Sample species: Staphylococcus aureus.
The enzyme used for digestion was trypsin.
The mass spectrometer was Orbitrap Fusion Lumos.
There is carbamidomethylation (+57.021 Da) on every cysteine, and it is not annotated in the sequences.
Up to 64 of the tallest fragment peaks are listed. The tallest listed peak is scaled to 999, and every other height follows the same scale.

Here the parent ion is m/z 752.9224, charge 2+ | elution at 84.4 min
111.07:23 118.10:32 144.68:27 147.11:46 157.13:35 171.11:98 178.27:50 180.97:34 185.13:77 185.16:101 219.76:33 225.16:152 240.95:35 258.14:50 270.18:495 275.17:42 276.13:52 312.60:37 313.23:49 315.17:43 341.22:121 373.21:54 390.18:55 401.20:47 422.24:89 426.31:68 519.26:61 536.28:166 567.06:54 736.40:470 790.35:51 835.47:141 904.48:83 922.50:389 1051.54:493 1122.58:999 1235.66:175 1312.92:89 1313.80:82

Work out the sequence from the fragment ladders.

Precursor record: m/z 752.9224 | charge 2+ | neutral mass 1503.830 Da.

y ladder as read from the C-terminus, with water plus a proton (19.018) as the base:
y1 147.11: +128.09 = K
y2 275.17: +128.06 = Q
y3 422.24: +147.07 = F
y4 536.28: +114.04 = N
y6 736.40: +200.12 = tentatively L/I + S, or T + V, order unknown
y7 835.47: +99.07 = V
y8 922.50: +87.03 = S
y9 1051.54: +129.04 = E
y10 1122.58: +71.04 = A
y11 1235.66: +113.08 = L/I
From the final y ion to the full peptide (MH+): 269.18 = tentatively L/I + R, order unknown

Reading the b ions from the N-terminus, with a proton (1.007) as the start:
b2 171.11: +170.10 = tentatively A + V, or G + L/I, order unknown
b3 270.18: +99.07 = V

What the steps support is [170.10 Da]VLAESV[200.12 Da]NFQK; they leave the rest open. L stands for leucine or isoleucine, which have the same mass.

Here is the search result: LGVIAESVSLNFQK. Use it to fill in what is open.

LG accounts for the 170.10 gap (calc. 170.106).
SL accounts for the 200.12 gap (calc. 200.116).
Total: 1503.830 Da calculated, 1503.830 Da from the precursor.

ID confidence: almost certain
Marked peaks: y1 147.11; y2 275.17; y3 422.24; y4 536.28; y6 736.40; y7 835.47; y8 922.50; y9 1051.54; y10 1122.58; y11 1235.66; b2 171.11; b3 270.18; y2-NH3 258.14; y4-NH3 519.26; y8-H2O 904.48; internal-IA-CO 157.13; internal-IA 185.13; internal-FQ 276.13; internal-SLN 315.17; internal-GVIA 341.22; internal-NFQ 390.18; internal-IAES 401.20